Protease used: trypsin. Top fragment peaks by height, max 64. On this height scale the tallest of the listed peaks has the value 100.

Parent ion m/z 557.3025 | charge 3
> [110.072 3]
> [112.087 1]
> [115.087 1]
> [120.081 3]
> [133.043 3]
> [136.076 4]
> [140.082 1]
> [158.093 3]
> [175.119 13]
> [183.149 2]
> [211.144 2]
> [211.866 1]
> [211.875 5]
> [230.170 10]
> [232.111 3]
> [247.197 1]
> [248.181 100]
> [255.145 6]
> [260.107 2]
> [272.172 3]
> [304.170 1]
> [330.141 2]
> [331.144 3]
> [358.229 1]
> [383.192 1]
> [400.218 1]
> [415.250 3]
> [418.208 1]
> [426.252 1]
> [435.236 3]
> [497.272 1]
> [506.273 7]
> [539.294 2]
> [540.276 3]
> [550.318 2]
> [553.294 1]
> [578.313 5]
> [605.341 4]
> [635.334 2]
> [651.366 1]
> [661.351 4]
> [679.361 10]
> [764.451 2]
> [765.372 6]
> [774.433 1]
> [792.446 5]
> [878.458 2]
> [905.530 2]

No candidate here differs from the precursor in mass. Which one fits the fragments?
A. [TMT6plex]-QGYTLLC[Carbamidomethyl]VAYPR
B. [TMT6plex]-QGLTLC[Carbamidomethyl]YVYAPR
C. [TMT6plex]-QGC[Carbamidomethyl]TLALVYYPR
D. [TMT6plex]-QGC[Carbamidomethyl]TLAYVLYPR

A, namely [TMT6plex]-QGYTLLC[Carbamidomethyl]VAYPR.

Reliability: near certain, 99%
Fragment ions: 175.119 y1, 679.361 b4, 230.170 intact tag, 506.273 y4, 765.372 y6, 255.145 y2-NH3, 792.446 b5, 578.313 b3, 605.341 y5, 661.351 b4-H2O, 136.076 immonium Y, 415.250 b2, 435.236 y3, 331.144 C[Carbamidomethyl]VA internal, 272.172 y2, 133.043 immonium C(cam), 158.093 y1-NH3, 878.458 y7, 764.451 a5, 550.318 a3, 905.530 b6, 358.229 b1, 651.366 a4, 112.087 immonium R-NH3, 774.433 b5-H2O, 383.192 y6(2+), 418.208 y3-NH3